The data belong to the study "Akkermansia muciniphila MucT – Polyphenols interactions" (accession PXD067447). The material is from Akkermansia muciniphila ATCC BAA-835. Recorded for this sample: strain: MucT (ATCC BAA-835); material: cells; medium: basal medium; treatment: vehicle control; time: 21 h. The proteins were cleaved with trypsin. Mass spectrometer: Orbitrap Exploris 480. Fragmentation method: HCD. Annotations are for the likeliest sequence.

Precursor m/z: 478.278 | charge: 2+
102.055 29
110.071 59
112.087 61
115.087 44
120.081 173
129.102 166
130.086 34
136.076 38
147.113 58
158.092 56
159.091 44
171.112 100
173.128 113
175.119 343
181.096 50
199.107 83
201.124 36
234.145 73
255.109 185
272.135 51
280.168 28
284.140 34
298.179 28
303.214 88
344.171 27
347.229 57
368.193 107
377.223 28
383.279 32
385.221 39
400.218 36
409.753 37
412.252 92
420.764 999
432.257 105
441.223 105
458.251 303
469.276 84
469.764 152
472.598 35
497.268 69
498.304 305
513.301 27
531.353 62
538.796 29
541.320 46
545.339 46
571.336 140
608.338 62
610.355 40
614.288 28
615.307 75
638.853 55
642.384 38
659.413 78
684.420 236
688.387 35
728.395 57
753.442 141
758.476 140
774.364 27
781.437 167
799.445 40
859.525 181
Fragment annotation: 175.119: y(1) | 458.251: y(3) | 571.336: y(4) | 684.420: y(5) | 420.764: y(6)^2 | 272.135: b(2) | 385.221: b(3) | 498.304: b(4) | 298.179: b(5)^2 | 781.437: b(6) | 158.092: y(1)-NH3 | 344.171: y(2)-NH3 | 441.223: y(3)-NH3 | 412.252: y(6)-NH3^2 | 255.109: b(2)-NH3 | 368.193: b(3)-NH3 | 753.442: a(6) | 469.276: p-H2O^2 | 469.764: p-NH3^2 | 284.140: PW internal | 383.279: RLL internal | 112.087: immonium R-NH3 | 159.091: immonium W
Peptide matches:
  DRLLPWR, confident
Elemental formula: C44H70N14O10
Share of listed intensity explained: 59%
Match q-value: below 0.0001
Protein match: Esterase/lipase-like protein (Amuc_0519, B2UNY7)
Taxon: Akkermansia muciniphila
Stretches of unproven order: none